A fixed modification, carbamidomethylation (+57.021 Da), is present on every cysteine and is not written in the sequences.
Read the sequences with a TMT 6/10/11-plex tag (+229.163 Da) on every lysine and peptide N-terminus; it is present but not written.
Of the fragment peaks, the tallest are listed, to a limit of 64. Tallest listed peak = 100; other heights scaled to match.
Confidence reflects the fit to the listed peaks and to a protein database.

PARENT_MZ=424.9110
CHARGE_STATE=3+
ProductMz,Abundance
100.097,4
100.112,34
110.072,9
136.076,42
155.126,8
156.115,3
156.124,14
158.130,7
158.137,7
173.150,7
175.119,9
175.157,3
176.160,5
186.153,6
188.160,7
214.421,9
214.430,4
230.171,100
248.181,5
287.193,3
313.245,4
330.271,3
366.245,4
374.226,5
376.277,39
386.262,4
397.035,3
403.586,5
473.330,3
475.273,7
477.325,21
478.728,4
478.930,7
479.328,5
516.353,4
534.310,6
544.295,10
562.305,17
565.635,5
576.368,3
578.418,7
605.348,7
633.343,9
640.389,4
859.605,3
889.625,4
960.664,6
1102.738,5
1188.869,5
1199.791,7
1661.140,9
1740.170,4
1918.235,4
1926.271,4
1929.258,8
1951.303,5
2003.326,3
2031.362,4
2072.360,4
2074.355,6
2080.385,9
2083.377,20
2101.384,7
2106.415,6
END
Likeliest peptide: GSTSAYTK
Assignment confidence: very strong, 99%
Molecular formula: C50[13C]8H95N11[15N]2O18
Monoisotopic mass: 1271.7127 Da
Cleavages seen: 7 of 7
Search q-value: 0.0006
From protein: Snurportin-1 (SNUPN, O95149)
Protein positions: 137-144
Species: Homo sapiens
Residues whose order the peaks leave open: none
Peak identities: 376.277 [y1+ +K], 477.325 [y2+ +T], 640.389 [y3+ +Y], 287.193 [b1+ +G], 374.226 [b2+ +S], 475.273 [b3+ +T], 562.305 [b4+ +S], 633.343 [b5+ +A], 544.295 [b4-H2O+], 534.310 [a4+], 605.348 [a5+], 136.076 [Imm-Y], 230.171 [intact tag]

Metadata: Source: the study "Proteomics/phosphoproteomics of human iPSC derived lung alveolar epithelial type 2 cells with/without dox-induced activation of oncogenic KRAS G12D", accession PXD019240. The sample was sourced from Homo sapiens. Experimental condition: strain: iPSC line with NKX2-1 GFP and SFTPC tdTomato reporters; material: iPSC-derived alveolar epithelial type 2 cells; genotype: doxycycline-inducible KRAS G12D in AAVS1; extract: whole proteome; tmt mix: doxycycline vs vehicle. Proteins were proteolysed with trypsin. Instrument | Q Exactive HF-X. Processing: isotope clusters collapsed and converted to charge 1; other peaks left as measured.